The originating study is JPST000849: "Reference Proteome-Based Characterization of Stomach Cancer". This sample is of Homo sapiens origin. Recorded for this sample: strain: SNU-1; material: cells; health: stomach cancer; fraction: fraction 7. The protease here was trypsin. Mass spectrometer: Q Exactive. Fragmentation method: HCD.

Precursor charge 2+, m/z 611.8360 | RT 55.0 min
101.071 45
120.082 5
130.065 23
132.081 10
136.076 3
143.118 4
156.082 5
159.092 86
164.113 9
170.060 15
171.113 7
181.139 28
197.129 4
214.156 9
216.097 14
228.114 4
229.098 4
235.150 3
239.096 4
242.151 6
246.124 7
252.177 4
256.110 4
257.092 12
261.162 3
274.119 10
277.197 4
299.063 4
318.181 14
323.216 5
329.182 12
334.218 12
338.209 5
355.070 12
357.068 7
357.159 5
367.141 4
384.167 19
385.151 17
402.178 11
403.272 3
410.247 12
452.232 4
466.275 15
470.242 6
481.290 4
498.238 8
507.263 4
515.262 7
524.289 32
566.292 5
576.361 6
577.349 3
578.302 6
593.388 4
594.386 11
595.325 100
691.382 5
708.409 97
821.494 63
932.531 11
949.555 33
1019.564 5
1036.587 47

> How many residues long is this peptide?
Residue count: 11.

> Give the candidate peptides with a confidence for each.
{"WSQLLANSAAR(+6.02)": "high, 99%"}

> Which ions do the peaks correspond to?
y1 = 181.139, y2 = 252.177, y3 = 323.216, y4 = 410.247, y5 = 524.289, y6 = 595.325, y7 = 708.409, y8 = 821.494, y9 = 949.555, y10 = 1036.587, b2 = 274.119, b3 = 402.178, b4 = 515.262, y1-NH3 = 164.113, y2-NH3 = 235.150, y5-NH3 = 507.263, y6-NH3 = 578.302, y7-NH3 = 691.382, y9-NH3 = 932.531, y9-H2O++ = 466.275, y10-NH3 = 1019.564, b2-H2O = 256.110, b3-H2O = 384.167, b3-NH3 = 385.151, b4-NH3 = 498.238, a2 = 246.124, int(QL-CO) = 214.156, int(SQ) = 216.097, int(QL) = 242.151, int(SQL) = 329.182, imm(Q) = 101.071, imm(W) = 159.092